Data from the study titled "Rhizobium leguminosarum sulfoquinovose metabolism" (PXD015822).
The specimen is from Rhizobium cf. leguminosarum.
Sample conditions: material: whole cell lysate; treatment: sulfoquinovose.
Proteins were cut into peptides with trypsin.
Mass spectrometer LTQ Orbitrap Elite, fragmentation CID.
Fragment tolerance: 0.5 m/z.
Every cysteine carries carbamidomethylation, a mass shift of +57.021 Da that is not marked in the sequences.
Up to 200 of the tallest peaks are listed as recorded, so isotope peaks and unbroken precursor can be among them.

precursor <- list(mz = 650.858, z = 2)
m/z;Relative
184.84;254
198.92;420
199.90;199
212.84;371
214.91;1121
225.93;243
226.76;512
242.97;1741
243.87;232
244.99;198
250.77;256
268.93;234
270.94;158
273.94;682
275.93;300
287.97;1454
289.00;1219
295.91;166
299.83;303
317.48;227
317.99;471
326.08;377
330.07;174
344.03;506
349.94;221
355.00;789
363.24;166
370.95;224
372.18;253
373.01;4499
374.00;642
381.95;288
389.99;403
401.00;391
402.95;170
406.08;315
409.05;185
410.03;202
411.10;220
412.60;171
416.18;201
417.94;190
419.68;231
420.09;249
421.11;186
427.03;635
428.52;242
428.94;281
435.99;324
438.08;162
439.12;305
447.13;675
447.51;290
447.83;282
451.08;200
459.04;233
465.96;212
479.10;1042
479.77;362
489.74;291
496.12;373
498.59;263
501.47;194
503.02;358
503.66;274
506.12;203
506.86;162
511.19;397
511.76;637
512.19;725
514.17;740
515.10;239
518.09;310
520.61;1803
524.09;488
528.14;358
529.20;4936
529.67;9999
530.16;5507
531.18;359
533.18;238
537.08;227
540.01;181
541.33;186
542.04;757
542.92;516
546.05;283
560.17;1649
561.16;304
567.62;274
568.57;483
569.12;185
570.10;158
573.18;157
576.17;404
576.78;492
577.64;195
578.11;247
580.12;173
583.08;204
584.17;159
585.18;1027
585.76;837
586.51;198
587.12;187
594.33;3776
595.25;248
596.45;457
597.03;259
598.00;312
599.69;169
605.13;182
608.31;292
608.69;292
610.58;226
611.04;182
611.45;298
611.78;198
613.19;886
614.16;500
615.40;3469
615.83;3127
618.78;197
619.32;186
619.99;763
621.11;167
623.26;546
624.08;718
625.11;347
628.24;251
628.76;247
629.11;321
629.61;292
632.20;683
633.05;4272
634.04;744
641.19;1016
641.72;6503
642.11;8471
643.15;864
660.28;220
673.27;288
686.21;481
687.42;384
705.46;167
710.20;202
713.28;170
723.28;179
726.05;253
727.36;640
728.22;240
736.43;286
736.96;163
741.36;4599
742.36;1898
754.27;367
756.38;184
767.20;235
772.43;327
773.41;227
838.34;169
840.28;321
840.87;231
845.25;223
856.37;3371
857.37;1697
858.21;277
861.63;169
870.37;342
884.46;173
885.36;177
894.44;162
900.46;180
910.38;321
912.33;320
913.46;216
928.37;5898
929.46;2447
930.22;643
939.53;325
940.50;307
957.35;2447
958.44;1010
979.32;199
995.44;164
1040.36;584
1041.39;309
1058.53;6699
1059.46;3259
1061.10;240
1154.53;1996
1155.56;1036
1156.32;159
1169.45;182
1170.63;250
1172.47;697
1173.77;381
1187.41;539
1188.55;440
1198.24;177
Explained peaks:
a2: 214.91
b2: 242.97
b3-18: 326.08
b3: 344.03
y3: 373.01
y3 isotope: 374.00
y8(2+): 479.10
y4-18: 511.19
y4-17: 512.19
y4: 529.20
y9(2+): 529.67
b5: 560.17
b5 isotope: 561.16
y10-18(2+): 585.18
y10(2+): 594.33
b6-18: 641.19
precursor-18(2+): 641.72
y6: 741.36
y6 isotope: 742.36
b7-18: 754.27
y7: 856.37
y7 isotope: 857.37
b8-18: 910.38
b8: 928.37
b8 isotope: 929.46
y8: 957.35
y8 isotope: 958.44
y9: 1058.53
y9 isotope: 1059.46
b10: 1154.53
b10 isotope: 1155.56
Match: IETTDVLRPEK (99%)
Modified residues: none; Molecular formula: C56H97N15O20; Monoisotopic mass: 1299.7034 Da; Bonds covered: 8 of 10; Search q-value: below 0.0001; Order not fixed by the main ion series: V6-L7, P9-E10